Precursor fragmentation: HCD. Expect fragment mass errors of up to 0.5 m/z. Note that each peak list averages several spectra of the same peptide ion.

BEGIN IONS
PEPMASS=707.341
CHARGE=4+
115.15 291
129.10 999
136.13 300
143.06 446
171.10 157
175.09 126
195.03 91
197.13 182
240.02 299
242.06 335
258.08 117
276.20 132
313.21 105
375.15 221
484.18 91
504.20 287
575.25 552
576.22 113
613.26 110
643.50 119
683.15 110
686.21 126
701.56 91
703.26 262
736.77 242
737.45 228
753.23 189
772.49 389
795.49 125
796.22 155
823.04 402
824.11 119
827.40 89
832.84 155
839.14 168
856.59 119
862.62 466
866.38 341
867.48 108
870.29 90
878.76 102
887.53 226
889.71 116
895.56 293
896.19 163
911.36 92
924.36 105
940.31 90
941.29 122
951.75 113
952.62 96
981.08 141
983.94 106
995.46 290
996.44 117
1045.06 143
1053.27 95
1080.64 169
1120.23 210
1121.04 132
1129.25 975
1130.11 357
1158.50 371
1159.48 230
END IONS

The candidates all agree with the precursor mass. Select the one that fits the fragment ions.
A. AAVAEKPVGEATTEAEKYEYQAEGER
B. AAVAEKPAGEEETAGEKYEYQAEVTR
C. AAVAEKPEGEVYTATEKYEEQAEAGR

The answer is B.

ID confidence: near certain, 99%
Fragment assignments: y1+ +R (175.09) | y2+ +T (276.20) | y3+ +V (375.15) | y4+ +E (504.20) | y5+ +A (575.25) | y6+ +Q (703.26) | y7+ +Y (866.38) | y8+ +E (995.46) | y9+ +Y (1158.50) | y12++ +GEK (736.77) | y13++ +A (772.49) | y14++ +T (823.04) | y15++ +E (887.53) | y16++ +E (951.75) | y18++ +GE (1045.06) | y19++ +A (1080.64) | y20++ +P (1129.25) | y20+++ (753.23) | y23+++ +AEK (862.62) | b2+ +AA (143.06) | b3+ +V (242.06) | b4+ +A (313.21) | b10+ (924.36) | b19++ (981.08) | y2-H2O+ (258.08) | immonium Y (136.13) | y5+ isotope (576.22) | y7+ isotope (867.48) | y8+ isotope (996.44) | y9+ isotope (1159.48)